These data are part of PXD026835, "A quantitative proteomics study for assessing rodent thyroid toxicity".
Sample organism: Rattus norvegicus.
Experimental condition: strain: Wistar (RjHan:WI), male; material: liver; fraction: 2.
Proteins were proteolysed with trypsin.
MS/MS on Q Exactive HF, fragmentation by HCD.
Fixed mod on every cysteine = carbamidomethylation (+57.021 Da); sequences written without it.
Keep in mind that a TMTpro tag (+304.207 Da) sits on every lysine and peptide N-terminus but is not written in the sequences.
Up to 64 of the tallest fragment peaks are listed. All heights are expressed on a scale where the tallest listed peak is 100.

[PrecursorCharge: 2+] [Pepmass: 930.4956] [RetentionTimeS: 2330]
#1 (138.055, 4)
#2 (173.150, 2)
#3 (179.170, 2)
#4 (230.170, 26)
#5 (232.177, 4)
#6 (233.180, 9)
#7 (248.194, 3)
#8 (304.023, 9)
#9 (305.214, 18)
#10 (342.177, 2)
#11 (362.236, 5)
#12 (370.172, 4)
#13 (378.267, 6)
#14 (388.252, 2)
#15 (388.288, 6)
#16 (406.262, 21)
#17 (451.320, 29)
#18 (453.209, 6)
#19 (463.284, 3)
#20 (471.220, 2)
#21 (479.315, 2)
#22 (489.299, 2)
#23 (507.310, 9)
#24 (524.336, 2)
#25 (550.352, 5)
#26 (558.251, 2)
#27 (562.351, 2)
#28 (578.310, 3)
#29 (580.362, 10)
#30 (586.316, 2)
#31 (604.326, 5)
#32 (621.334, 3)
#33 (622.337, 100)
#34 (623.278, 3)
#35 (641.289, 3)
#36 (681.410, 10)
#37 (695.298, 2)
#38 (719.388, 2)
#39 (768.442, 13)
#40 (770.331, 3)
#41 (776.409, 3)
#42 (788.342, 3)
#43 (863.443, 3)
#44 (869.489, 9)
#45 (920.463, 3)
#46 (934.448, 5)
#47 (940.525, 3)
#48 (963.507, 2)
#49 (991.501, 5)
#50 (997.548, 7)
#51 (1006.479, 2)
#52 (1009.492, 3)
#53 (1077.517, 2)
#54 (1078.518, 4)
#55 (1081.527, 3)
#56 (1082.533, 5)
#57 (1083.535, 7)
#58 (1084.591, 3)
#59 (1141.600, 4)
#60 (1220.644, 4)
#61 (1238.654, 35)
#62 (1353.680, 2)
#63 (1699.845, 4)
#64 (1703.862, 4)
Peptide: TTDPGSGATSTEK (prob. 0.99)
Explained intensity: 67% | Cleavages seen: 12 of 12 | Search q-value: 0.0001 | Organism: Rattus norvegicus | Precursor neutral mass: 1858.977 Da
Annotated peaks:
622.34 b3+
1238.65 y10+
451.32 y1+
406.26 b1+
305.21 intact tag
768.44 y4+
580.36 y2+
681.41 y3+
869.49 y5+
507.31 b2+
997.55 y7+
378.27 a1+
991.50 b8+
604.33 b3-H2O+
1220.64 y10-H2O+
370.17 internal-PGSGA
1141.60 y9+
863.44 b6+
940.53 y6+
776.41 b5+
920.46 b7+
479.32 a2+
562.35 y2-H2O+
719.39 b4+
489.30 b2-H2O+
963.51 a8+
1353.68 y11+
471.22 internal-PGSGAT